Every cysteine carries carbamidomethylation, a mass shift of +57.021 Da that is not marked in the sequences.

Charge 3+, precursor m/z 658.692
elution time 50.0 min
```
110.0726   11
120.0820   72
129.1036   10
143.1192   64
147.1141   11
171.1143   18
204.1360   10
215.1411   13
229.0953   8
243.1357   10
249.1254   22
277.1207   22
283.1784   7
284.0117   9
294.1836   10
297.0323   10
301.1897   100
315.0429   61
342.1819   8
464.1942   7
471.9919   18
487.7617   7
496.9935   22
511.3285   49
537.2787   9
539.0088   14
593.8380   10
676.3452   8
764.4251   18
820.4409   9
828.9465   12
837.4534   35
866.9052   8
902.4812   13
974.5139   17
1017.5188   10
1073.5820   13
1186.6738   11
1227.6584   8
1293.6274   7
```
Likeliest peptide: GIFENNIIVHPNDPLPGK
Certainty: confident, 99%
Alternative assignments: none
Molecular formula: C90H140N24O26
Theoretical neutral mass: 1973.0371 Da
Matched intensity: 72%
Bond coverage: 11 of 17
Protein's organism: Homo sapiens
Precursor neutral mass: 1973.054 Da
Order not fixed by the main ion series: G1-I2, N5-I7, P11-D13, P14-L15
Ion assignments:
147.1141,y1+
204.1360,y2+
301.1897,y3+
511.3285,y5+
837.4534,y8+
974.5139,y9+
487.7617,y9++
1073.5820,y10+
1186.6738,y11+
593.8380,y11++
764.4251,y14++
828.9465,y15++
902.4812,y16++
171.1143,b2+
129.1036,y1-H2O+
283.1784,y3-H2O+
820.4409,y15-NH3++
143.1192,a2+
229.0953,internal NN
249.1254,internal FE-CO
277.1207,internal FE
342.1819,internal NNI
464.1942,internal HPND
110.0726,immonium H
120.0820,immonium F

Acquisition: Taxonomy: Homo sapiens. Fragmentation technique: HCD.